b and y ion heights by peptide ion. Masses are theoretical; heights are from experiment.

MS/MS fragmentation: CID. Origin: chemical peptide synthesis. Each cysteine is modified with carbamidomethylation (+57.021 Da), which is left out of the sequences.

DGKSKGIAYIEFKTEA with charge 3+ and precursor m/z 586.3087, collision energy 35
219.098 = 1 = y2; 298.158 = 1 = y5++; 301.151 = 3 = b3; 320.145 = 6 = y3; 343.695 = 3 = b7++; 379.214 = 5 = b8++; 388.183 = 9 = b4; 419.221 = 12 = y7++;
448.240 = 11 = y4; 460.745 = 26 = b9++; 500.753 = 12 = y8++; 516.278 = 9 = b5; 517.287 = 40 = b10++; 536.271 = 7 = y9++; 573.299 = 12 = b6; 595.309 = 43 = y5;
621.324 = 3 = y11++; 655.343 = 15 = b12++; 685.372 = 2 = y12++; 686.383 = 21 = b7; 719.390 = 36 = b13++; 724.351 = 100 = y6; 728.888 = 23 = y13++; 757.420 = 26 = b8;
769.914 = 18 = b14++; 792.935 = 3 = y14++; 834.436 = 43 = b15++; 837.435 = 43 = y7; 920.484 = 21 = b9; 1000.499 = 12 = y8; 1033.568 = 3 = b10; 1071.536 = 5 = y9;
1309.679 = 2 = b12

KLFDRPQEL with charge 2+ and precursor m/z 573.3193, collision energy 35
242.186 = 7 = b2; 261.145 = 1 = y2; 389.255 = 4 = b3; 443.251 = 8 = b7++; 486.256 = 16 = y4; 504.282 = 27 = b4; 507.772 = 30 = b8++; 509.272 = 3 = y8++;
642.357 = 44 = y5; 660.383 = 15 = b5; 757.436 = 24 = b6; 885.494 = 5 = b7; 904.452 = 100 = y7; 1017.536 = 67 = y8

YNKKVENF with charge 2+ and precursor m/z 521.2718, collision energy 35
166.086 = 41 = y1; 267.655 = 3 = b4++; 278.114 = 32 = b2; 280.129 = 32 = y2; 318.671 = 6 = y5++; 381.711 = 21 = b6++; 382.719 = 3 = y6++; 406.208 = 12 = b3;
409.172 = 3 = y3; 438.732 = 79 = b7++; 439.740 = 100 = y7++; 633.372 = 15 = b5; 636.335 = 32 = y5; 762.414 = 26 = b6; 764.430 = 32 = y6; 876.457 = 26 = b7;
878.473 = 15 = y7

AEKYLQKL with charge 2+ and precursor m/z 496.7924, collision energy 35
201.087 = 20 = b2; 251.173 = 5 = y4++; 260.197 = 35 = y2; 329.182 = 8 = b3; 367.198 = 2 = b6++; 388.255 = 31 = y3; 396.753 = 100 = y6++; 431.245 = 41 = b7++;
461.274 = 17 = y7++; 492.245 = 7 = b4; 501.340 = 3 = y4; 605.329 = 30 = b5; 664.403 = 68 = y5; 733.388 = 62 = b6; 792.498 = 40 = y6; 861.483 = 15 = b7

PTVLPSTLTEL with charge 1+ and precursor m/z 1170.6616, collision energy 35
411.260 = 3 = b4; 508.313 = 3 = b5; 595.345 = 4 = b6; 696.393 = 7 = b7; 760.409 = 100 = y7; 809.477 = 28 = b8; 873.493 = 37 = y8; 910.524 = 18 = b9;
972.561 = 3 = y9; 1039.567 = 59 = b10

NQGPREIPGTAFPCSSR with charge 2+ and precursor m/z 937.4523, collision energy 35
349.183 = 3 = y3; 463.213 = 1 = y8++; 525.770 = 3 = b10++; 540.251 = 2 = y10++; 553.284 = 6 = b5; 561.289 = 3 = b11++; 606.266 = 22 = y5; 661.314 = 3 = y12++;
682.327 = 13 = b6; 683.349 = 4 = b13++; 739.364 = 2 = y13++; 753.335 = 12 = y6; 763.364 = 1 = b14++; 787.891 = 16 = y14++; 795.411 = 25 = b7; 806.880 = 5 = b15++;
816.402 = 15 = y15++; 824.372 = 8 = y7; 850.396 = 2 = b16++; 880.431 = 8 = y16++; 892.464 = 3 = b8; 925.420 = 4 = y8; 949.485 = 3 = b9; 982.441 = 4 = y9;
1050.533 = 4 = b10; 1079.494 = 100 = y10; 1121.570 = 17 = b11; 1192.578 = 28 = y11; 1268.638 = 56 = b12; 1321.620 = 14 = y12; 1365.691 = 2 = b13; 1525.722 = 3 = b14;
1612.754 = 2 = b15; 1699.786 = 8 = b16